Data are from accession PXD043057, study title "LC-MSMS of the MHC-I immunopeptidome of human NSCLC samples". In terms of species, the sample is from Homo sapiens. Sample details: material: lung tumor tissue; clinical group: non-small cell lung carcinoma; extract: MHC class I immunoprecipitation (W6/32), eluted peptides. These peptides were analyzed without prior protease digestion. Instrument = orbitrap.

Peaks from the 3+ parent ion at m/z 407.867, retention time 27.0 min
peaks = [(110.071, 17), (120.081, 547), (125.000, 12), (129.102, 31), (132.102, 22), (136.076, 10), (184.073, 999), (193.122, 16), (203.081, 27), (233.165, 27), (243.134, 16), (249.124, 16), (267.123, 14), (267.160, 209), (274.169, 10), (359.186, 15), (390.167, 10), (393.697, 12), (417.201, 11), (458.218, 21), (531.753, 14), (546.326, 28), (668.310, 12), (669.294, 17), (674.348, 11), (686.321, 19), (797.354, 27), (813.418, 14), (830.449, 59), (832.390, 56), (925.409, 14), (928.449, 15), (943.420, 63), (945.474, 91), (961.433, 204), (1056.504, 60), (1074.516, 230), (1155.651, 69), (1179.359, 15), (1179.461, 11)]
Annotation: 132.102 (y1), 674.348 (y5), 830.449 (y6), 945.474 (y7), 1074.516 (y8), 417.201 (b6++), 961.433 (b7), 243.134 (y2-H2O), 813.418 (y6-NH3), 928.449 (y7-NH3), 1056.504 (y8-H2O), 249.124 (a2), 120.081 (imm. F)
Best hit: FEDRERQEL (confident, 99%)
Calculated mass: 1220.5786 Da | Share of listed intensity explained: 42% | Bonds covered: 7 of 8 | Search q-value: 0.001 | Source protein: Rho guanine nucleotide exchange factor 2 (ARHGEF2, Q92974) | Location: 922-930 | Species: Homo sapiens | Stretches of unproven order: E5-R6